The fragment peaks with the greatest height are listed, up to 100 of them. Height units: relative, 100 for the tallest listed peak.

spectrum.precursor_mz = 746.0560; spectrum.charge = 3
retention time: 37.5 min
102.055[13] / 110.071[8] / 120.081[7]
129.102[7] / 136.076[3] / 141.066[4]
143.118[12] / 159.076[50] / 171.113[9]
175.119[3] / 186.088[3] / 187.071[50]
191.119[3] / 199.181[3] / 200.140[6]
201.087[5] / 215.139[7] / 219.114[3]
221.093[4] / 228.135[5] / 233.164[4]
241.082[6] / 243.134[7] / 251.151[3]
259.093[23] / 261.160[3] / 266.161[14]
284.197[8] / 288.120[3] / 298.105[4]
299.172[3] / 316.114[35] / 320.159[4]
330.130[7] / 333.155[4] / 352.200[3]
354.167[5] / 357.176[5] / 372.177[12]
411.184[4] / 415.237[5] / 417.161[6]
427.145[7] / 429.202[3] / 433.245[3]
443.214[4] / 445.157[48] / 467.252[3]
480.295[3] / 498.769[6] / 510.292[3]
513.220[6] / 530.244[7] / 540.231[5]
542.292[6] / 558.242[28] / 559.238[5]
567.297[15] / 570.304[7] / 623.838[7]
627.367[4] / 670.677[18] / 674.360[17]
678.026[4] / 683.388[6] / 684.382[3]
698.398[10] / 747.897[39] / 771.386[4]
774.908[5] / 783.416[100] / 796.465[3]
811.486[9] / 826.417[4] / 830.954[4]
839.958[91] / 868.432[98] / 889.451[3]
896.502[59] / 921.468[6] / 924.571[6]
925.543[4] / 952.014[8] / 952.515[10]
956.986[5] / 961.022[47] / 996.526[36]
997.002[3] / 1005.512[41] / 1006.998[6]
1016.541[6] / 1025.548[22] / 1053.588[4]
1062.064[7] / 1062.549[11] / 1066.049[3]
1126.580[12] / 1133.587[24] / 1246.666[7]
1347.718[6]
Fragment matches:
imm E: 102.055
imm H: 110.071
imm F: 120.081
imm Y: 136.076
a2+: 159.076
y1+: 175.119
int(QG): 186.088
b2+: 187.071
int(AF-CO): 191.119
int(AE): 201.087
int(TL): 215.139
int(AF): 219.114
int(EE-H2O): 241.082
int(EL): 243.134
int(LH): 251.151
int(EE): 259.093
int(HK): 266.161
a3+: 288.120
b3-H2O+: 298.105
b3+: 316.114
int(AFT): 320.159
int(AEE): 330.130
int(QGF): 333.155
int(TLH): 352.200
int(EEL-H2O): 354.167
int(EEL): 372.177
a4+: 417.161
b4-H2O+: 427.145
int(IAFT): 433.245
int(AEEL): 443.214
b4+: 445.157
int(TLHK): 480.295
y8++: 498.769
a5+: 530.244
b5-H2O+: 540.231
b5+: 558.242
y9++: 567.297
y10++: 623.838
y11++: 674.360
y12++: 747.897
y6+: 771.386
b14-H2O++: 774.908
y13++: 783.416
y14-H2O++: 830.954
y14++: 839.958
y7+: 868.432
y15++: 896.502
y16-H2O++: 952.014
y16-NH3++: 952.515
y16++: 961.022
y8+: 996.526
y17-H2O++: 1016.541
y17++: 1025.548
y9+: 1133.587
y10+: 1246.666
y11+: 1347.718
Call: DAEELIAFTLHKPTQGFYR
Assignment confidence: 99%
Formula: C103H154N26O30
Monoisotopic mass: 2235.1324 Da
Precursor error: +6.1 ppm
Share of listed intensity explained: 78%
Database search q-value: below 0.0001
Species: Cellulophaga lytica
Neutral mass: 2235.146 Da
Stretches of unproven order: D1-A2, T14-Y18

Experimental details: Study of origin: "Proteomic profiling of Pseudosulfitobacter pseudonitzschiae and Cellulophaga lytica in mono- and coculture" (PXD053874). Species listed for the study: Cellulophaga lytica and Pseudosulfitobacter pseudonitzschiae. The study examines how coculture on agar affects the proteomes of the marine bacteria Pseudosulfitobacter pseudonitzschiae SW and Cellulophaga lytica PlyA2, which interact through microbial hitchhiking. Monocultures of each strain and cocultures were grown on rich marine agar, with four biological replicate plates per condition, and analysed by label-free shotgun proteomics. Sample conditions: material: cells from agar colonies; medium: RMAR agar (1.2% agar). Digested with trypsin. The instrument in this experiment was Orbitrap Exploris 480; ions were fragmented by HCD.